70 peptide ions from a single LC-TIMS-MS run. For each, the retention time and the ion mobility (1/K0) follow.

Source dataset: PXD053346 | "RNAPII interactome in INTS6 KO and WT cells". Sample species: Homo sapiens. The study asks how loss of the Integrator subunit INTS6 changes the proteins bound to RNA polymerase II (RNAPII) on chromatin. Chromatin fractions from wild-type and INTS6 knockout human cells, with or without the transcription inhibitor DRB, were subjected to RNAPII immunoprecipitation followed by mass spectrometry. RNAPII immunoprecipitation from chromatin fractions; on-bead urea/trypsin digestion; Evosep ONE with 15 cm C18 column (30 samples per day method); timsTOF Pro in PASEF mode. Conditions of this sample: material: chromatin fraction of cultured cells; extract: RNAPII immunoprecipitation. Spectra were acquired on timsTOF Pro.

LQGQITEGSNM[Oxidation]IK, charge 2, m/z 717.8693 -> 1/K0 0.955, RT 14.1 min
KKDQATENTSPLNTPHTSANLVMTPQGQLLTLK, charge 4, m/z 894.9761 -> 1/K0 1.065, RT 27.5 min
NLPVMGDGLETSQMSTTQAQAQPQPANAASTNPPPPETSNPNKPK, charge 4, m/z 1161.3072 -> 1/K0 0.992, RT 25.1 min
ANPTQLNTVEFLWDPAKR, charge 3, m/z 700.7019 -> 1/K0 0.931, RT 34.6 min
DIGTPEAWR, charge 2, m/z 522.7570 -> 1/K0 0.818, RT 21.7 min
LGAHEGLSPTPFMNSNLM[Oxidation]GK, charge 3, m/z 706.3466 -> 1/K0 0.864, RT 25.4 min
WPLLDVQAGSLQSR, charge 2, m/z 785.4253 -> 1/K0 1.021, RT 34.3 min
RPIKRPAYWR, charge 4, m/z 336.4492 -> 1/K0 0.683, RT 9.6 min
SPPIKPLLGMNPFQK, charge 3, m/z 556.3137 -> 1/K0 0.762, RT 31.6 min
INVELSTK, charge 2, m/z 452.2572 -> 1/K0 0.781, RT 16.9 min
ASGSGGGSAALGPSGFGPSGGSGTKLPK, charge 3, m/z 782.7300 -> 1/K0 0.893, RT 19.6 min
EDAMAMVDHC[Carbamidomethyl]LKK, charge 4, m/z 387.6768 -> 1/K0 0.712, RT 20.3 min
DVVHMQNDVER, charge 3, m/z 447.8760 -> 1/K0 0.743, RT 13.5 min
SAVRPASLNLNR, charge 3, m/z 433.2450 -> 1/K0 0.753, RT 14.7 min
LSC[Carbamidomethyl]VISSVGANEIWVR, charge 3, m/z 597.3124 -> 1/K0 0.884, RT 33.0 min
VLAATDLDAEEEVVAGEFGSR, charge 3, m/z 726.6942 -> 1/K0 0.974, RT 36.6 min
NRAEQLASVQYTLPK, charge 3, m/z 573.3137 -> 1/K0 0.861, RT 21.8 min
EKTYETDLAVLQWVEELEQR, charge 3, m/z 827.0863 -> 1/K0 0.945, RT 42.8 min
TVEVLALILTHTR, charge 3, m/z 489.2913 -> 1/K0 0.798, RT 41.0 min
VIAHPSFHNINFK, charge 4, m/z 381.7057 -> 1/K0 0.760, RT 19.4 min
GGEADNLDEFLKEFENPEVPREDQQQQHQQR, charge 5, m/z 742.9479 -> 1/K0 0.920, RT 34.4 min
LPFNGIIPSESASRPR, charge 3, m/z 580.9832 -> 1/K0 0.860, RT 26.8 min
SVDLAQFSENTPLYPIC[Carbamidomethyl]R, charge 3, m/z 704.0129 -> 1/K0 0.868, RT 36.2 min
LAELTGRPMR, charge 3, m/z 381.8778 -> 1/K0 0.735, RT 14.0 min
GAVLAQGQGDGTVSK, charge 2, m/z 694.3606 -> 1/K0 0.954, RT 11.6 min
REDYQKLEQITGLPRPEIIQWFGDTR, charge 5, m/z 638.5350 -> 1/K0 0.904, RT 37.0 min
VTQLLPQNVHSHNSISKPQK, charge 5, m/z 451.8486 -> 1/K0 0.788, RT 12.6 min
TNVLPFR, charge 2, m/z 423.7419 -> 1/K0 0.755, RT 23.3 min
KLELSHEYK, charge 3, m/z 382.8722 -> 1/K0 0.723, RT 10.1 min
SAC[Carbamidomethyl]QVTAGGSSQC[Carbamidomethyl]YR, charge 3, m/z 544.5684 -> 1/K0 0.831, RT 10.6 min
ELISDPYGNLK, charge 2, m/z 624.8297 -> 1/K0 0.912, RT 24.4 min
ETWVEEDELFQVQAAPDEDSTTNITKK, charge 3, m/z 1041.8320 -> 1/K0 1.035, RT 31.6 min
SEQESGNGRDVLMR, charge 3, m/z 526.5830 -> 1/K0 0.786, RT 11.9 min
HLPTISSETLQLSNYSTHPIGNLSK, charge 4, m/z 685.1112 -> 1/K0 0.944, RT 29.0 min
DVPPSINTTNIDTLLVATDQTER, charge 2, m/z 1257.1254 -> 1/K0 1.265, RT 39.6 min
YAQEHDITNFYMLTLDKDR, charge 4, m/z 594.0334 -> 1/K0 0.844, RT 30.2 min
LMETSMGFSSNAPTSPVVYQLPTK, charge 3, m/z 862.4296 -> 1/K0 0.973, RT 33.3 min
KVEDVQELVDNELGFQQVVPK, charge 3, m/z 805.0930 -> 1/K0 0.920, RT 36.7 min
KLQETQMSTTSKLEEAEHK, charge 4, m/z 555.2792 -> 1/K0 0.805, RT 12.2 min
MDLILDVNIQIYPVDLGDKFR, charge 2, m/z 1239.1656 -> 1/K0 1.382, RT 42.7 min
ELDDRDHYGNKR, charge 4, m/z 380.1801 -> 1/K0 0.672, RT 5.6 min
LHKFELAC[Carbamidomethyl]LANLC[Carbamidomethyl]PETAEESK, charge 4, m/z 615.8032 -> 1/K0 0.850, RT 29.5 min
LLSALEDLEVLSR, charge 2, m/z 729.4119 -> 1/K0 0.982, RT 41.8 min
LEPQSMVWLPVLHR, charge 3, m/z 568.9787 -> 1/K0 0.827, RT 36.9 min
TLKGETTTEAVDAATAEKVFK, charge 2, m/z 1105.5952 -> 1/K0 1.242, RT 22.4 min
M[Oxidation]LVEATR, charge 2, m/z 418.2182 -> 1/K0 0.751, RT 9.5 min
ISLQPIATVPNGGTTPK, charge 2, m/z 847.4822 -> 1/K0 1.072, RT 26.5 min
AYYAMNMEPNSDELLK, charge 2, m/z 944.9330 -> 1/K0 1.124, RT 29.5 min
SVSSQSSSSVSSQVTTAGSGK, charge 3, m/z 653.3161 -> 1/K0 0.886, RT 12.2 min
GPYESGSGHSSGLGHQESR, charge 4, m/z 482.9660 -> 1/K0 0.793, RT 7.1 min
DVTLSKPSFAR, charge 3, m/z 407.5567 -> 1/K0 0.747, RT 18.3 min
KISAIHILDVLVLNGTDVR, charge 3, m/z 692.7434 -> 1/K0 0.880, RT 39.9 min
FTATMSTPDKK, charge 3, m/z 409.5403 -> 1/K0 0.745, RT 11.3 min
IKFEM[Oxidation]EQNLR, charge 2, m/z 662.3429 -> 1/K0 0.931, RT 14.9 min
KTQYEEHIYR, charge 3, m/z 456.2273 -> 1/K0 0.767, RT 9.4 min
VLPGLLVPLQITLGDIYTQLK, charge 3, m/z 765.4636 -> 1/K0 1.024, RT 43.0 min
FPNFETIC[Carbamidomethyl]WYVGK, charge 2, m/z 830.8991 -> 1/K0 1.035, RT 40.8 min
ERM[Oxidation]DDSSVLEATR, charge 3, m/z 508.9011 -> 1/K0 0.761, RT 13.2 min
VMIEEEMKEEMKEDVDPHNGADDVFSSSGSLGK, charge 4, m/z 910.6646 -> 1/K0 0.961, RT 28.9 min
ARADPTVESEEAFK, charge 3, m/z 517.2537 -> 1/K0 0.820, RT 14.7 min
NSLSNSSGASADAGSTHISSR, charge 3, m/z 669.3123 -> 1/K0 0.904, RT 10.4 min
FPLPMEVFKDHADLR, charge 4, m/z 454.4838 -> 1/K0 0.782, RT 33.2 min
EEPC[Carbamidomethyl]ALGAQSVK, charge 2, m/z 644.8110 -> 1/K0 0.909, RT 14.5 min
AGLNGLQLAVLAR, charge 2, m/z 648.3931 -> 1/K0 0.942, RT 34.8 min
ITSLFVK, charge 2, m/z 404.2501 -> 1/K0 0.723, RT 23.6 min
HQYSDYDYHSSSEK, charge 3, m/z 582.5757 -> 1/K0 0.830, RT 8.9 min
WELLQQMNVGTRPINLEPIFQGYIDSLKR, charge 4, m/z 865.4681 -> 1/K0 1.063, RT 42.7 min
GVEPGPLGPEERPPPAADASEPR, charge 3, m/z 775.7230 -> 1/K0 0.891, RT 18.9 min
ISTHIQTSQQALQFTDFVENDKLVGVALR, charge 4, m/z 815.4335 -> 1/K0 0.901, RT 36.6 min
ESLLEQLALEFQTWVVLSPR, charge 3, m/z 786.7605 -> 1/K0 1.007, RT 43.0 min